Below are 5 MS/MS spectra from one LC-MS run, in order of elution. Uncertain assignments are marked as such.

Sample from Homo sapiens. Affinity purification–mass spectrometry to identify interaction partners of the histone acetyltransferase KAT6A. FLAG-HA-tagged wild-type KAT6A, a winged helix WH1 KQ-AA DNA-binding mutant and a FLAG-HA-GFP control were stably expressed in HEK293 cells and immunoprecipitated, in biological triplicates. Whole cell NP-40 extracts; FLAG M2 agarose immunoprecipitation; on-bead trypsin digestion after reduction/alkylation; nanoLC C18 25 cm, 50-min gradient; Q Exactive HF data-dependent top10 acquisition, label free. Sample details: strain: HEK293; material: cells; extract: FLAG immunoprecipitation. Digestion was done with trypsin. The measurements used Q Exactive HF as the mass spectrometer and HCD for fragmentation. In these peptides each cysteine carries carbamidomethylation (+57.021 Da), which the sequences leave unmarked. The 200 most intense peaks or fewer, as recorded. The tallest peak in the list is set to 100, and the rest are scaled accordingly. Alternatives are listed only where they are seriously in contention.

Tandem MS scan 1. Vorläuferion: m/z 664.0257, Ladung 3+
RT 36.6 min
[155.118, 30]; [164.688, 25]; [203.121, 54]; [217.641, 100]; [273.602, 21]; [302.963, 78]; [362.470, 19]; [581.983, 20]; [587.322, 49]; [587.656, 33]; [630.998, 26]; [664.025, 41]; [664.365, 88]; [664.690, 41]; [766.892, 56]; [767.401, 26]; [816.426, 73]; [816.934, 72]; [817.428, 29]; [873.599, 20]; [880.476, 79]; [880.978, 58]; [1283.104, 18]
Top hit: VMKVEDREGPSSSKLVTK - low, 60%
Annotated peaks: y14(2+) = 766.892, y15(2+) = 816.426, y16(2+) = 880.476, b5 = 587.322, a2 = 203.121, p(3+) = 664.025, p(3+) isotope = 664.365, y15(2+) isotope = 816.934, y16(2+) isotope = 880.978

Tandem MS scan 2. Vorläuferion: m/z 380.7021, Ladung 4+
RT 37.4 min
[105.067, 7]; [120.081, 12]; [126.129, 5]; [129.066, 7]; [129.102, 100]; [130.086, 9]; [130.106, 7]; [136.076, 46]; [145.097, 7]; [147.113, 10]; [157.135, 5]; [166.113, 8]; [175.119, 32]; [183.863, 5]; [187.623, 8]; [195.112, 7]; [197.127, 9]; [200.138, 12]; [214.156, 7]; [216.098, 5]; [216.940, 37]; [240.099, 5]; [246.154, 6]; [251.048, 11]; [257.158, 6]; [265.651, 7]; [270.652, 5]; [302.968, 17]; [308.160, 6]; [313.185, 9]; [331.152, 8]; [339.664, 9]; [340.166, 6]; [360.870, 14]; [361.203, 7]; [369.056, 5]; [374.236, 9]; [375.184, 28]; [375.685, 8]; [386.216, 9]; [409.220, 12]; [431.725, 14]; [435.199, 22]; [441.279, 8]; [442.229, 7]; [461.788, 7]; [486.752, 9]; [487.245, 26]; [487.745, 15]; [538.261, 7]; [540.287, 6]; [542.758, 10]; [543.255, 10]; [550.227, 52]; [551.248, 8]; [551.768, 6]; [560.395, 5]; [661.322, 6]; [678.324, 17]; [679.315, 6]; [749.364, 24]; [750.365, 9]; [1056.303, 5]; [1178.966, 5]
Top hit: TKTAQQIAKDMER - very high, 99%
PTMs: none
Backbone bonds with an ion: 7 of 12
Organism: Homo sapiens
Order not fixed by the main ion series: T1-Q5, M11-E12
Annotated peaks: y1 = 175.119, y3 = 435.199, y4 = 550.227, y5 = 678.324, y5(2+) = 339.664, y6 = 749.364, y6(2+) = 375.184, y7(2+) = 431.725, b5(2+) = 265.651, b7(2+) = 386.216, y5-NH3(2+) = 331.152, y8-H2O(2+) = 486.752, y8-NH3(2+) = 487.245, b3-H2O = 313.185, int QIAK = 441.279, y5(2+) isotope = 340.166, y6(2+) isotope = 375.685, y8-NH3(2+) isotope = 487.745, y6 isotope = 750.365

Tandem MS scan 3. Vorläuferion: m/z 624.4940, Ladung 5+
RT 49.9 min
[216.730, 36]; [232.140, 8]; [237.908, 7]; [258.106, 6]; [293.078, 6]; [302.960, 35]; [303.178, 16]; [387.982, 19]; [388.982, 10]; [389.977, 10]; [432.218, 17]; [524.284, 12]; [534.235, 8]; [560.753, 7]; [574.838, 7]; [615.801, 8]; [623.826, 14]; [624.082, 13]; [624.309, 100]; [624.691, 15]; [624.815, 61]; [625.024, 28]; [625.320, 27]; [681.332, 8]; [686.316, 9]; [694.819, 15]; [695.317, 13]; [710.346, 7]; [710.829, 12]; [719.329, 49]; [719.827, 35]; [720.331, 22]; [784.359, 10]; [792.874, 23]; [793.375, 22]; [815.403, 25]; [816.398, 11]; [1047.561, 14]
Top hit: SPLKNDKDGMMYGPPVGTYHDPSAQEAGR - high, 90%
PTMs: none
Backbone bonds with an ion: 7 of 28
Organism: Homo sapiens
Order not fixed by the main ion series: S1-G13, P15-V16, G17-D21, P22-Q25, G28-R29
Annotated peaks: y2 = 232.140, y3 = 303.178, y4 = 432.218, y8 = 815.403, y13(2+) = 694.819, y15(2+) = 792.874, b13(2+) = 719.329, y15-NH3(2+) = 784.359, y13(2+) isotope = 695.317, b13(2+) isotope = 719.827, b13(2+) 2nd isotope = 720.331, y15(2+) isotope = 793.375

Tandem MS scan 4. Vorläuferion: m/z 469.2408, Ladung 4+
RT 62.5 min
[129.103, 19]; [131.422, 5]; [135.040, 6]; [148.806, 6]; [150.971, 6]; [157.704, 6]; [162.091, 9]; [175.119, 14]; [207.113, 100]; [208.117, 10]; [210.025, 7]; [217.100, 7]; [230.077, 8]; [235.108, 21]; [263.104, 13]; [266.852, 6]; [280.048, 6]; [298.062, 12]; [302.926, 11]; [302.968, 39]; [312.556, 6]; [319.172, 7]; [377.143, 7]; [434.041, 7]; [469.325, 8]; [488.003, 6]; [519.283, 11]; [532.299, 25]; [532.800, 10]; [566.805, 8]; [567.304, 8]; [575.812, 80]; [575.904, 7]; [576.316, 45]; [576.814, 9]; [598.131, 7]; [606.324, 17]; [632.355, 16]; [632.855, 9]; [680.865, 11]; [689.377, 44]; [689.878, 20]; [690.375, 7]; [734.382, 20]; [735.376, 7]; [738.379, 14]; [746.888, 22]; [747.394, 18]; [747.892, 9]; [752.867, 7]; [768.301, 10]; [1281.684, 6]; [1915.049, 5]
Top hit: SFFDNISSELKTSSRR - very high, 99%
PTMs: none
Backbone bonds with an ion: 7 of 15
Organism: Homo sapiens
Order not fixed by the main ion series: S1-F2, S8-R15
Annotated peaks: y1 = 175.119, y9(2+) = 532.299, y10(2+) = 575.812, y11(2+) = 632.355, y12(2+) = 689.377, y13(2+) = 746.888, b2 = 235.108, y10-H2O(2+) = 566.805, y10-NH3(2+) = 567.304, y12-NH3(2+) = 680.865, y13-NH3(2+) = 738.379, b2-H2O = 217.100, a2 = 207.113, int DN = 230.077, int FD = 263.104, int FDN = 377.143, a2 isotope = 208.117, y9(2+) isotope = 532.800, y10(2+) isotope = 576.316, y10(2+) 2nd isotope = 576.814, y11(2+) isotope = 632.855, y12(2+) isotope = 689.878, y12(2+) 2nd isotope = 690.375, y13(2+) isotope = 747.394, y13(2+) 2nd isotope = 747.892

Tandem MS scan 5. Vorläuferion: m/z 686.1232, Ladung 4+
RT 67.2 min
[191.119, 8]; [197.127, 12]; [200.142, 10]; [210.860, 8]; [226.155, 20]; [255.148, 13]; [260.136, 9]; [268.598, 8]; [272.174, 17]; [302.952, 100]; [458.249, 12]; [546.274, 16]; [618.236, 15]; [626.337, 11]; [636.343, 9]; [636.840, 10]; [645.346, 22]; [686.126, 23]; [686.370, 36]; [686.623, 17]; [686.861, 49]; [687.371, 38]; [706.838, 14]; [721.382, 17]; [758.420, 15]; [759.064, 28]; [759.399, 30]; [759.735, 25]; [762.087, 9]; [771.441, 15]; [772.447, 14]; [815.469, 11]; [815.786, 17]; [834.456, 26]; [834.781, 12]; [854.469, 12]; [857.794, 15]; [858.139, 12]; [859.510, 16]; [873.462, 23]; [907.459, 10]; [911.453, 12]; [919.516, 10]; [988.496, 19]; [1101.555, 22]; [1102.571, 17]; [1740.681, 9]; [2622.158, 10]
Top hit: AVAPKPSSRGEYVVAKLDDLVNWAR - high, 90%
PTMs: none
Backbone bonds with an ion: 9 of 24
Organism: Homo sapiens
Order not fixed by the main ion series: A1-V2, A3-K5, P6-V14, A15-K16, N22-R25
Annotated peaks: y4 = 546.274, y5 = 645.346, y6 = 758.420, y7 = 873.462, y8 = 988.496, y9 = 1101.555, y20(3+) = 759.064, y23(3+) = 857.794, b14(2+) = 721.382, p(4+) = 686.126, p(4+) isotope = 686.370, p(4+) 2nd isotope = 686.623, y20(3+) isotope = 759.399, y20(3+) 2nd isotope = 759.735